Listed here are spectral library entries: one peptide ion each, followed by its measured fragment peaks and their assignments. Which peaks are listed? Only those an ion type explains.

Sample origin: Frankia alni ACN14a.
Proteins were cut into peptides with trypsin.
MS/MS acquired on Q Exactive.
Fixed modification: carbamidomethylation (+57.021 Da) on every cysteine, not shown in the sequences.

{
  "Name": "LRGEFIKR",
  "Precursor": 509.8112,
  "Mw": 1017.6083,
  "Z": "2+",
  "moz": [175.119,86.097,501.300,844.505,749.426,253.166,84.081,444.756,112.087,270.192,102.055,716.407,563.366,158.093,456.258,187.071,159.077,84.045,286.187,453.268,157.109,500.809,129.112,101.107],
  "i": [100,51,48,33,24,18,12,9,8,8,7,7,7,6,4,3,3,3,3,2,2,2,2,2],
  "assignment": ["y1","imm. L/I","precursor-17^2","b7","y6","b2-17","imm. K-17","y7-17^2","imm. R-17","b2","imm. E","b6","y4","y1-17","b4","internal GE","internal GE-28","imm. E-18","y2-17","y7^2","y1-18","precursor-18^2","imm. R","imm. K"]
}
Certainty: firm, 98%

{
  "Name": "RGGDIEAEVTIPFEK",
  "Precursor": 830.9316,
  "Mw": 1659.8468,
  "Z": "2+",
  "moz": [520.277,1141.585,1113.590,1028.502,374.171,276.155,828.386,258.145,1010.488,245.128,386.178,505.750,423.223,129.102,217.134,821.922,147.113,822.413,927.450,1514.743,514.755,1385.709,628.305,502.264,1123.574,130.086,633.359,699.347,120.081,414.696,464.230,1357.709,562.287,734.408,183.112,201.123,1000.507,944.502,1486.737],
  "i": [100,63,47,25,20,19,19,15,15,14,14,12,12,11,10,10,9,9,8,8,7,7,6,6,5,5,5,4,4,4,4,4,4,3,3,3,2,2,2],
  "assignment": ["y4","b11","a11","b10","internal PFE","y2","b8","y2-18","b10-18","internal PF","b4","b10-18^2","y3","y1-18","internal PF-28","precursor-18^2","y1","precursor-17^2","b9","b14","b10^2","b13","b6","y4-18","b11-18","y1-17","y5","b7","imm. F","b8^2","b9^2","a13","b11-18^2","y6","internal VT-18","internal VT","a10","y8-18","y14-18"]
}
Certainty: firm, 99%

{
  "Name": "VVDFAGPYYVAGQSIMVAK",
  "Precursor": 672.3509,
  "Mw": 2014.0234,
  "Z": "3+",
  "moz": [833.456,904.493,171.149,849.414,648.376,218.150,201.124,448.260,199.144,1003.560,1012.477,317.219,314.173,589.297,776.437,147.113,532.278,171.113,651.314,233.128,1166.622,155.081,318.145,332.163,261.123,143.118,821.420,759.409,334.139],
  "i": [100,98,78,45,44,40,39,37,34,31,29,27,24,20,20,20,17,16,16,16,14,14,14,14,13,12,12,12,11],
  "assignment": ["y8","y9","a2","b8","y6","y2","y2-17","y4","b2","y10","b9","y3","b3","b6","y7","y1","b5","internal VA","internal PYYVAG","internal PY-28","y11","internal GP","internal GPY","internal SIM","internal PY","internal VA-28","a8","y7-17","internal DFA"]
}
Certainty: firm, 99%

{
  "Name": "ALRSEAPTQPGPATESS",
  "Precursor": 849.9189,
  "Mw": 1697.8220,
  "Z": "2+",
  "moz": [954.501,745.336,628.342,926.509,1108.580,323.173,557.303,591.261,826.447,727.327,252.134,1276.673,1071.498,309.158,193.082,424.221,1248.678,231.098,936.492,573.249,399.188,327.165,155.082,341.228,600.346,1051.547,486.222,1091.537,169.097],
  "i": [100,68,29,22,15,13,13,11,10,8,7,7,5,5,5,5,5,5,5,4,3,3,3,2,2,2,2,2,1],
  "assignment": ["b9","y8","b6","a9","b11","internal PGPA","b5","y6","b8","y8-18","internal PGP","b13","y11","internal PTQ-18","y2","internal PTQP","a13","internal TE","b9-18","y6-18","internal EAPT","internal PTQ","internal PG","b3","a6","b10","internal PATES","b11-17","internal AP"]
}
Certainty: firm, 99%